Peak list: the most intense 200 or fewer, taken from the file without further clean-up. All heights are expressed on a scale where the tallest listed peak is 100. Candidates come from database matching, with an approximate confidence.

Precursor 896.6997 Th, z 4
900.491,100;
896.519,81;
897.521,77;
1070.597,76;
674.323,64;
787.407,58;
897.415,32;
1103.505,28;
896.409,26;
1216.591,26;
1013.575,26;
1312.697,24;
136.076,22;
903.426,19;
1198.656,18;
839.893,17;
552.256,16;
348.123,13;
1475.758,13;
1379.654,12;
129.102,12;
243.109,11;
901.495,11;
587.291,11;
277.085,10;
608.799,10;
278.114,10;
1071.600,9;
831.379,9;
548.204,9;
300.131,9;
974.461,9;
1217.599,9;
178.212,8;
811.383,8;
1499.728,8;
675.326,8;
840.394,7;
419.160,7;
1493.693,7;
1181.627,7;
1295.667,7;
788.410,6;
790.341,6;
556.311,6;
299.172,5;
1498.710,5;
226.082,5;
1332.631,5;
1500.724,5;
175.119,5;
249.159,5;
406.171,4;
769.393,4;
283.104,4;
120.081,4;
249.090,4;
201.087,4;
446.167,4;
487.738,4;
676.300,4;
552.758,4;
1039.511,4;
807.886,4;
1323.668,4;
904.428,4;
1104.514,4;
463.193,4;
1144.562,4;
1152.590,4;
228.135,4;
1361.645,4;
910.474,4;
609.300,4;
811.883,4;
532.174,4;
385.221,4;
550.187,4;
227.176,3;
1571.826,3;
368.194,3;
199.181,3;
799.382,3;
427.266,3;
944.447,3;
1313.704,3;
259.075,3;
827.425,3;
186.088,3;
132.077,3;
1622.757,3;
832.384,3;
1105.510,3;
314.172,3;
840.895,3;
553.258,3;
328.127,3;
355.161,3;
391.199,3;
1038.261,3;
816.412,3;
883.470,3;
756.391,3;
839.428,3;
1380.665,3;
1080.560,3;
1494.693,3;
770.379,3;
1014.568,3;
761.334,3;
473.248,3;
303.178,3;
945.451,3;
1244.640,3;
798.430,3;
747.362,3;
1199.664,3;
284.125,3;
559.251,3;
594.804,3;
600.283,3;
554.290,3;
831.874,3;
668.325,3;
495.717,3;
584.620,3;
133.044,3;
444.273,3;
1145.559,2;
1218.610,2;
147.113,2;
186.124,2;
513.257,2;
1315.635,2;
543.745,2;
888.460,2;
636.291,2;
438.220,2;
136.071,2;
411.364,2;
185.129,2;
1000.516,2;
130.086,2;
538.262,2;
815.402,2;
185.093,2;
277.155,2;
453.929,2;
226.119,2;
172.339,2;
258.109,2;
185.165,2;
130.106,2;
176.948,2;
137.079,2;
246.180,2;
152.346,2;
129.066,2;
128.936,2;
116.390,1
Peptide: unidentified

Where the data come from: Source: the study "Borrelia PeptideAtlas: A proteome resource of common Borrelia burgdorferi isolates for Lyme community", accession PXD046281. Species of origin: Borreliella burgdorferi. The sample: run type: fraction series; strain: B31-5A4; extract: total proteome, high pH reversed-phase fractionation; fraction: fraction 7.